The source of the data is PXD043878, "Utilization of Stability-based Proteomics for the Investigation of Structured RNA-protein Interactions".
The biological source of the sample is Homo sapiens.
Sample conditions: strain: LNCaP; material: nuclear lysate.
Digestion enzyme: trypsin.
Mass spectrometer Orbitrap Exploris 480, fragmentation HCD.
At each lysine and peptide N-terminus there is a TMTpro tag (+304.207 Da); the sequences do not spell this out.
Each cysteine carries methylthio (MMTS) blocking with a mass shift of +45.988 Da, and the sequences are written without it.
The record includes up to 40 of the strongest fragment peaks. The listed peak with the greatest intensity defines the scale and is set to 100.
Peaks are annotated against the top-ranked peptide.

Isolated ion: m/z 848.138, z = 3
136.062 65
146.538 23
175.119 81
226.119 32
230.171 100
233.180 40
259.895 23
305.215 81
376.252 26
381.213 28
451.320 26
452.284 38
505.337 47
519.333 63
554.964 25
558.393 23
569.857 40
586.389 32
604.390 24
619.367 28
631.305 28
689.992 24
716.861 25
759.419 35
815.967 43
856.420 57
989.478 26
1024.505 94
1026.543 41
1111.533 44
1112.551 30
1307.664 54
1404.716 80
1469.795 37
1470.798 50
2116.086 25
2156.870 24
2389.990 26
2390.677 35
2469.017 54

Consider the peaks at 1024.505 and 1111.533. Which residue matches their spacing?
It works out to 87.028, which fits serine (S) (residue mass 87.032).

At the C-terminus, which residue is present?
Arginine, R.

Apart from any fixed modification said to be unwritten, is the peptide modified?
None to report.

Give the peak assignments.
[(175.119, "y1"), (305.215, "tag ion"), (376.252, "b1"), (381.213, "PPVS internal"), (519.333, "b4++"), (569.857, "b5++"), (631.305, "y5"), (856.420, "y7"), (1024.505, "y9"), (1111.533, "y10"), (1307.664, "y12"), (1404.716, "y13")]

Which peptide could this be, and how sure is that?
AKTQTPPVSPAPQPTEER
ID confidence: secure

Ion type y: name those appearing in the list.
y1, y5, y7, y9, y10, y12 and y13.

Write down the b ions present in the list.
b1, b4 and b5.